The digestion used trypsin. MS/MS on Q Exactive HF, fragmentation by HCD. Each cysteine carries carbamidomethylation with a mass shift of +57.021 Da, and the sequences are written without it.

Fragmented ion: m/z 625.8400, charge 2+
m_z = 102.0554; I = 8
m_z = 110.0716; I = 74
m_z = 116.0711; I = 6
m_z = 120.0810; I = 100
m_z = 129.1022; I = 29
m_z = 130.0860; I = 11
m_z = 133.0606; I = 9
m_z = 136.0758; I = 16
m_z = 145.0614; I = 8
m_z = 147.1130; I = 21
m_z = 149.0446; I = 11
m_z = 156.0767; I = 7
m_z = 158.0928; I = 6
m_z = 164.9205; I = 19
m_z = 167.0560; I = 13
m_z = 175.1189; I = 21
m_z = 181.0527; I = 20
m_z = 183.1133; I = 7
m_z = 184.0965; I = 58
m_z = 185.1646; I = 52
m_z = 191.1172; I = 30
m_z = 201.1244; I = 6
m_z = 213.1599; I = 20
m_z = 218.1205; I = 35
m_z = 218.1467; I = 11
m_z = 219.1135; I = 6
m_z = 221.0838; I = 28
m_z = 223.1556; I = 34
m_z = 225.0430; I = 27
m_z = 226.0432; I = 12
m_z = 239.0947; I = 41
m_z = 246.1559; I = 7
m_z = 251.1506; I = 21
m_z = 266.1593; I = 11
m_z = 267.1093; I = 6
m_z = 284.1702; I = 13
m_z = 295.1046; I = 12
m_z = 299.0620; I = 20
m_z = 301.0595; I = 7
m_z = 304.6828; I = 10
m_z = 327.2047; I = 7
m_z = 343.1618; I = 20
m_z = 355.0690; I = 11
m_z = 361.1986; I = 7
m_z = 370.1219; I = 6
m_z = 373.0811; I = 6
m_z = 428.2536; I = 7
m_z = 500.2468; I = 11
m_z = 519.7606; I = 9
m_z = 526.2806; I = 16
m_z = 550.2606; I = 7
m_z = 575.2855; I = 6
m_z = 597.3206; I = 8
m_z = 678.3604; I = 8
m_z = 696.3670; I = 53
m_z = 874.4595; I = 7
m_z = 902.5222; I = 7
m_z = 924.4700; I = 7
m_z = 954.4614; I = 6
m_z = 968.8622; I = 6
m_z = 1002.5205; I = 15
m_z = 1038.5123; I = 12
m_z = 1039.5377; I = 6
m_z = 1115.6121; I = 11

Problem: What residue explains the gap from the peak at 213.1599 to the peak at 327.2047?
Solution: The gap equals 114.0448 and corresponds to asparagine (N), which has a residue mass of 114.0429.

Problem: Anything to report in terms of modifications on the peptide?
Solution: Yes, it carries succinylation on K4.

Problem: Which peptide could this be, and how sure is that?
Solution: VINK[+100.0160]PVSEHK
Estimated probability: 99%

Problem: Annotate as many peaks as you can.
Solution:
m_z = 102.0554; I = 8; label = imm E
m_z = 110.0716; I = 74; label = imm H
m_z = 116.0711; I = 6; label = ?
m_z = 120.0810; I = 100; label = ?
m_z = 129.1022; I = 29; label = y1-H2O
m_z = 130.0860; I = 11; label = y1-NH3
m_z = 133.0606; I = 9; label = ?
m_z = 136.0758; I = 16; label = ?
m_z = 145.0614; I = 8; label = ?
m_z = 147.1130; I = 21; label = y1
m_z = 149.0446; I = 11; label = ?
m_z = 156.0767; I = 7; label = ?
m_z = 158.0928; I = 6; label = ?
m_z = 164.9205; I = 19; label = ?
m_z = 167.0560; I = 13; label = ?
m_z = 175.1189; I = 21; label = ?
m_z = 181.0527; I = 20; label = ?
m_z = 183.1133; I = 7; label = ?
m_z = 184.0965; I = 58; label = ?
m_z = 185.1646; I = 52; label = a2
m_z = 191.1172; I = 30; label = ?
m_z = 201.1244; I = 6; label = ?
m_z = 213.1599; I = 20; label = b2
m_z = 218.1205; I = 35; label = ?
m_z = 218.1467; I = 11; label = ?
m_z = 219.1135; I = 6; label = ?
m_z = 221.0838; I = 28; label = ?
m_z = 223.1556; I = 34; label = ?
m_z = 225.0430; I = 27; label = ?
m_z = 226.0432; I = 12; label = ?
m_z = 239.0947; I = 41; label = ?
m_z = 246.1559; I = 7; label = ?
m_z = 251.1506; I = 21; label = ?
m_z = 266.1593; I = 11; label = y2-H2O
m_z = 267.1093; I = 6; label = ?
m_z = 284.1702; I = 13; label = y2
m_z = 295.1046; I = 12; label = ?
m_z = 299.0620; I = 20; label = ?
m_z = 301.0595; I = 7; label = ?
m_z = 304.6828; I = 10; label = ?
m_z = 327.2047; I = 7; label = b3
m_z = 343.1618; I = 20; label = ?
m_z = 355.0690; I = 11; label = ?
m_z = 361.1986; I = 7; label = ?
m_z = 370.1219; I = 6; label = ?
m_z = 373.0811; I = 6; label = ?
m_z = 428.2536; I = 7; label = ?
m_z = 500.2468; I = 11; label = y4
m_z = 519.7606; I = 9; label = y8++
m_z = 526.2806; I = 16; label = ?
m_z = 550.2606; I = 7; label = PVSEH internal
m_z = 575.2855; I = 6; label = ?
m_z = 597.3206; I = 8; label = ?
m_z = 678.3604; I = 8; label = y6-H2O
m_z = 696.3670; I = 53; label = y6
m_z = 874.4595; I = 7; label = ?
m_z = 902.5222; I = 7; label = ?
m_z = 924.4700; I = 7; label = y7
m_z = 954.4614; I = 6; label = ?
m_z = 968.8622; I = 6; label = ?
m_z = 1002.5205; I = 15; label = ?
m_z = 1038.5123; I = 12; label = y8
m_z = 1039.5377; I = 6; label = ?
m_z = 1115.6121; I = 11; label = ?

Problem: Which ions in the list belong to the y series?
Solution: y1, y2, y4, y6, y7 and y8.

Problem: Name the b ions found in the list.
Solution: b2 and b3.